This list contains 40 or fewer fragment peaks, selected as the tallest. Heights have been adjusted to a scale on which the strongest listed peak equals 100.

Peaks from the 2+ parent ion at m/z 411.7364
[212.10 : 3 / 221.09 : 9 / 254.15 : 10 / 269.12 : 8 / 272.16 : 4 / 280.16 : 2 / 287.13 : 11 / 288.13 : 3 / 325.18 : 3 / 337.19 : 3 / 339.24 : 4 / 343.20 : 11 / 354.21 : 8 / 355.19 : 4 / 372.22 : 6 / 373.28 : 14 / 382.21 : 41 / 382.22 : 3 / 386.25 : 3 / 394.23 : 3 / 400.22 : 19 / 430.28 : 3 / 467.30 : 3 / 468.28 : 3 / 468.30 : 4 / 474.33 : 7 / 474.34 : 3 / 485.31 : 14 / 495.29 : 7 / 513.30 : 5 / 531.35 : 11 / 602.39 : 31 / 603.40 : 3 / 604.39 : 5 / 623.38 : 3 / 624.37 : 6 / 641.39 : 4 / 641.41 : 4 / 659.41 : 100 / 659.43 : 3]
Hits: {"YGAGTLIK": "almost certain, 99%"}
Theoretical neutral mass: 821.4647 Da | Precursor error: -7.8 ppm | Share of listed intensity explained: 52% | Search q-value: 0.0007 | Protein: Acetylglutamate kinase (argB, B8GYF5) | Taxon: Caulobacter vibrioides | Observed mass: 821.458 Da | Cleavage: one end was not made by the enzyme | Order not fixed by the main ion series: L6-K8
Ion assignments:
[212.10 : 3 n/a / 221.09 : 9 b2 / 254.15 : 10 n/a / 269.12 : 8 n/a / 272.16 : 4 internal GTL / 280.16 : 2 n/a / 287.13 : 11 internal GAGT / 288.13 : 3 n/a / 325.18 : 3 n/a / 337.19 : 3 n/a / 339.24 : 4 n/a / 343.20 : 11 internal AGTL / 354.21 : 8 n/a / 355.19 : 4 n/a / 372.22 : 6 n/a / 373.28 : 14 y3 / 382.21 : 41 n/a / 382.22 : 3 n/a / 386.25 : 3 n/a / 394.23 : 3 n/a / 400.22 : 19 n/a / 430.28 : 3 n/a / 467.30 : 3 n/a / 468.28 : 3 n/a / 468.30 : 4 n/a / 474.33 : 7 y4 / 474.34 : 3 n/a / 485.31 : 14 n/a / 495.29 : 7 n/a / 513.30 : 5 n/a / 531.35 : 11 y5 / 602.39 : 31 y6 / 603.40 : 3 n/a / 604.39 : 5 n/a / 623.38 : 3 n/a / 624.37 : 6 n/a / 641.39 : 4 y7-H2O / 641.41 : 4 n/a / 659.41 : 100 y7 / 659.43 : 3 n/a]

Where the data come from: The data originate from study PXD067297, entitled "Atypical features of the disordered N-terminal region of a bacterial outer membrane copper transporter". The biological material was derived from Caulobacter vibrioides NA1000. The sample: strain: NA1000; medium: PYE. Digestion was done with trypsin. Run on timsTOF Pro.